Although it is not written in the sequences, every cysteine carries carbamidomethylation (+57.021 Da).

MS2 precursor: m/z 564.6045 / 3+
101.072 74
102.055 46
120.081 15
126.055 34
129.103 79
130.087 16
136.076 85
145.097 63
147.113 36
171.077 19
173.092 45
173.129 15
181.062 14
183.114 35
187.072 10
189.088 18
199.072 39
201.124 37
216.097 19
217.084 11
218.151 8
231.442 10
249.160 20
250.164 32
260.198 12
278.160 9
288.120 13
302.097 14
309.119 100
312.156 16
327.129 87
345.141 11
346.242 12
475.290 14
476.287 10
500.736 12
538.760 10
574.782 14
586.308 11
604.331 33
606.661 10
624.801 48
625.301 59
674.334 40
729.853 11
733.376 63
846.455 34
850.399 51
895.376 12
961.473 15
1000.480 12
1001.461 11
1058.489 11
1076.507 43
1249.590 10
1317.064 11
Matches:
1. ESQVTADDLEEEKAK	confident, 99%
Chemical formula: C69H114N18O31; Calculated monoisotopic mass: 1690.7897 Da; Mass error: +1.1 ppm; Intensity explained: 64%; Bonds covered: 12 of 14; Protein match: Microtubule-associated protein 9 (MAP9, Q49MG5); Taxon: Homo sapiens; Order taken from the database: E1-S2, T5-A6
What each peak is: 101.072 [imm. Q], 102.055 [a1], 129.103 [y1-H2O], 130.087 [y1-NH3], 145.097 [internal TA-CO], 147.113 [y1], 173.092 [internal TA], 187.072 [internal AD], 189.088 [a2], 199.072 [b2-H2O], 201.124 [y2-NH3], 216.097 [internal SQ], 217.084 [b2], 218.151 [y2], 288.120 [internal TAD], 302.097 [internal ADD], 327.129 [b3-H2O], 345.141 [b3], 346.242 [y3], 475.290 [y4], 538.760 [y9(2+)], 604.331 [y5], 624.801 [y11(2+)], 625.301 [y11(2+) 13C], 674.334 [y12(2+)], 729.853 [y13-NH3(2+)], 733.376 [y6], 846.455 [y7], 961.473 [y8], 1058.489 [y9-H2O], 1076.507 [y9]

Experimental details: Material from Homo sapiens was analysed. Recorded for this sample: material: cell line. The protein sample was treated with trypsin for digestion. Peptide fragmentation: HCD.